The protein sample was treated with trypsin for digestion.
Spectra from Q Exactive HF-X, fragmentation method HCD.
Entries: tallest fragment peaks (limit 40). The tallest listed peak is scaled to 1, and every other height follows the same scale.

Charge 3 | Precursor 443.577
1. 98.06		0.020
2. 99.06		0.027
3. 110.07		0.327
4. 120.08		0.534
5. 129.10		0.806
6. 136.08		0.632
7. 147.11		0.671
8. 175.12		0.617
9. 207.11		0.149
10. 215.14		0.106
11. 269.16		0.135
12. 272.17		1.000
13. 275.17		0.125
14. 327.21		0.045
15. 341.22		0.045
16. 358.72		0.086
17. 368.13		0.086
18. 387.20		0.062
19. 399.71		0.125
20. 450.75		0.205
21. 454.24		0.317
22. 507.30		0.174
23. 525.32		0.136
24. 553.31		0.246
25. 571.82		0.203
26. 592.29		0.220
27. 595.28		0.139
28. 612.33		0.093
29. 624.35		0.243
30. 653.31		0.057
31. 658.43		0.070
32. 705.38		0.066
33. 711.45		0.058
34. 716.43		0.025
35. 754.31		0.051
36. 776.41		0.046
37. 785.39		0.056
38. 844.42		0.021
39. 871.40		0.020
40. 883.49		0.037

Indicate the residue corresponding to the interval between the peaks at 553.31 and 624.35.
Gap 71.04: alanine (A), residue mass 71.04.

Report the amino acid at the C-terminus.
Lysine (K).

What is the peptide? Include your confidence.
REPAVALTSEAGK - 99%

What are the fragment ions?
[(147.11, "y1 +K"), (275.17, "y3 +AG"), (592.29, "y6 +TSE"), (705.38, "y7 +L"), (776.41, "y8 +A"), (454.24, "b4"), (553.31, "b5 +V"), (624.35, "b6 +A"), (129.10, "y1-H2O"), (525.32, "a5")]